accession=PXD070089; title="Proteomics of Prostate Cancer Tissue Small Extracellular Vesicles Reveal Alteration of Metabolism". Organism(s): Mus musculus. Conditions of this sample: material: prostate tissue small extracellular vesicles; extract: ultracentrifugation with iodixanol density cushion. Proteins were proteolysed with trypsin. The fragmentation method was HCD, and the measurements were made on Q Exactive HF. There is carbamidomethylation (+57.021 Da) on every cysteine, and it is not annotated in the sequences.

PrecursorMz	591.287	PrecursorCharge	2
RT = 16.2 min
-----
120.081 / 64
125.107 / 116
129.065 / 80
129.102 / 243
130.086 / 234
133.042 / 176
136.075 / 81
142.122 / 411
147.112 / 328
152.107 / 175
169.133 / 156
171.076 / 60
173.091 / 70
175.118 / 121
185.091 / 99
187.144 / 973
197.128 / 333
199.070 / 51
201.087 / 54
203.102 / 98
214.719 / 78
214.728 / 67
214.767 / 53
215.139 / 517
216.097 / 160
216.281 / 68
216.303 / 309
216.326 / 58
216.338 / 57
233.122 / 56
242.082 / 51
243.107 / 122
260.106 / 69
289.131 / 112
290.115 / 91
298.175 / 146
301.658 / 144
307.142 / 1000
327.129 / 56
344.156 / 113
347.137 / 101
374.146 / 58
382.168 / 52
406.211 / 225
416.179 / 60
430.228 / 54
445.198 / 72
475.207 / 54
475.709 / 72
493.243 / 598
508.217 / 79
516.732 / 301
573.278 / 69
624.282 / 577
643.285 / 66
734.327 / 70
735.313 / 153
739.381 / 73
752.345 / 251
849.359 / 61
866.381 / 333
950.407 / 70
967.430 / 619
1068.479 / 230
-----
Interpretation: LTTNQMSVCK
How sure: 0.99
Alternatives: none
Modifications: only the fixed ones; Matched intensity: 72%; Backbone bonds with an ion: 9 of 9; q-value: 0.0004; Protein: Sarcoplasmic/endoplasmic reticulum calcium ATPase 1 (Atp2a1, Q8R429); Location: 356-365; Neutral mass: 1180.559 Da; Peptide ends: one end was not made by the enzyme; Order not fixed by the main ion series: none
Annotation:
-----
120.081 / 64 <?>
125.107 / 116 <?>
129.065 / 80 <?>
129.102 / 243 <y1-H2O>
130.086 / 234 <y1-NH3>
133.042 / 176 <immonium C(cam)>
136.075 / 81 <?>
142.122 / 411 <?>
147.112 / 328 <y1>
152.107 / 175 <?>
169.133 / 156 <?>
171.076 / 60 <?>
173.091 / 70 <?>
175.118 / 121 <?>
185.091 / 99 <internal TT-H2O>
187.144 / 973 <a2>
197.128 / 333 <b2-H2O>
199.070 / 51 <?>
201.087 / 54 <?>
203.102 / 98 <internal TT>
214.719 / 78 <?>
214.728 / 67 <?>
214.767 / 53 <?>
215.139 / 517 <b2>
216.097 / 160 <internal TN>
216.281 / 68 <?>
216.303 / 309 <?>
216.326 / 58 <?>
216.338 / 57 <?>
233.122 / 56 <?>
242.082 / 51 <?>
243.107 / 122 <internal NQ>
260.106 / 69 <internal QM>
289.131 / 112 <y2-H2O>
290.115 / 91 <y2-NH3>
298.175 / 146 <b3-H2O>
301.658 / 144 <?>
307.142 / 1000 <y2>
327.129 / 56 <?>
344.156 / 113 <internal TNQ>
347.137 / 101 <internal QMS>
374.146 / 58 <internal NQM>
382.168 / 52 <?>
406.211 / 225 <y3>
416.179 / 60 <?>
430.228 / 54 <b4>
445.198 / 72 <?>
475.207 / 54 <?>
475.709 / 72 <y8-NH3++>
493.243 / 598 <y4>
508.217 / 79 <?>
516.732 / 301 <?>
573.278 / 69 <?>
624.282 / 577 <y5>
643.285 / 66 <?>
734.327 / 70 <y6-H2O>
735.313 / 153 <y6-NH3>
739.381 / 73 <?>
752.345 / 251 <y6>
849.359 / 61 <y7-NH3>
866.381 / 333 <y7>
950.407 / 70 <y8-NH3>
967.430 / 619 <y8>
1068.479 / 230 <y9>
-----